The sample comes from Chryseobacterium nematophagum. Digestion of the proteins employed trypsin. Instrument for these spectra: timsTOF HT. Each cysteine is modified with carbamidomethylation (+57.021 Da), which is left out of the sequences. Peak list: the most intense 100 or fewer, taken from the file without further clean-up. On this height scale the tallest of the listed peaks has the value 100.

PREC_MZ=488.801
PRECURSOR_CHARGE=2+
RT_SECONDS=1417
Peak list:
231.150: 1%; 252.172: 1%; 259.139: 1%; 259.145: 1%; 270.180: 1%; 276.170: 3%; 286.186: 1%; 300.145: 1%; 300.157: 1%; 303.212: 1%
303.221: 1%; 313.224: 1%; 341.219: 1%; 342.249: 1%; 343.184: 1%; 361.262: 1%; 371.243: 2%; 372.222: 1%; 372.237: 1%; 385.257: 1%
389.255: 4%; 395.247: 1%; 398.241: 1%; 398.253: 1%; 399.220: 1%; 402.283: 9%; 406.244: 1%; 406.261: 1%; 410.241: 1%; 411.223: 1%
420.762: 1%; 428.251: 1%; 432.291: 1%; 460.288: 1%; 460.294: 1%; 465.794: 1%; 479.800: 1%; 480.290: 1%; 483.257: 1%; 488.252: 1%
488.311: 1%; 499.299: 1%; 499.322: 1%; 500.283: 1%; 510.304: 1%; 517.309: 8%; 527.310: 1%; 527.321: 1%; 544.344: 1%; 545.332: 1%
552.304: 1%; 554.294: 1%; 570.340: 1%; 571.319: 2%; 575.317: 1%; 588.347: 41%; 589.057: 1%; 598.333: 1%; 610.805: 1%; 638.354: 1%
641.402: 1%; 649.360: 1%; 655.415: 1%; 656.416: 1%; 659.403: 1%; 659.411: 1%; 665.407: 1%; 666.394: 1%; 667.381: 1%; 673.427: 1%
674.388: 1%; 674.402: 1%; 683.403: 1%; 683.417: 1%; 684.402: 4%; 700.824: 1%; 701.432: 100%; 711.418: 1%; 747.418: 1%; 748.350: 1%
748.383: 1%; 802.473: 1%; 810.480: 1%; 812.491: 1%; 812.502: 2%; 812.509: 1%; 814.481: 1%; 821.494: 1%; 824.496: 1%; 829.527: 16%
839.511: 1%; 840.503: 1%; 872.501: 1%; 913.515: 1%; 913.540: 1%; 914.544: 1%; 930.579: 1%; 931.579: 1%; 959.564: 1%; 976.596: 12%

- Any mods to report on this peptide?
  No modifications to list.

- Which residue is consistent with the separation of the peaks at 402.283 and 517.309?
  Gap 115.026: aspartate (D), residue mass 115.027.

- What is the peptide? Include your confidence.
  FKLADVKR (confident, 99%)

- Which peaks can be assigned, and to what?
  y2+ (303.21) | y3+ (402.28) | y4+ (517.31) | y5+ (588.35) | y6+ (701.43) | y7+ (829.53) | b2+ (276.17) | b3+ (389.26) | b4+ (460.29) | b5+ (575.32) | b6+ (674.39) | y2-NH3+ (286.19) | y3-NH3+ (385.26) | y4-H2O+ (499.30) | y4-NH3+ (500.28) | y5-H2O+ (570.34) | y5-NH3+ (571.32) | y6-H2O+ (683.42) | y6-NH3+ (684.40) | y7-NH3+ (812.50) | y7-H2O++ (406.26) | b2-NH3+ (259.15) | b3-H2O+ (371.24) | a3+ (361.26) | prec-H2O++ (479.80) | prec-NH3++ (480.29) | prec+ (976.60) | internal-LAD (300.16) | internal-KLA (313.22) | internal-KLAD (428.25)

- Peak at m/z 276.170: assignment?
  Peak m/z 276.170 -> b2+: the first 2 residues (FK), charge 1+.

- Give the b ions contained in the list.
  b2, b3, b4, b5 and b6.

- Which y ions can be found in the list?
  y2, y3, y4, y5, y6 and y7.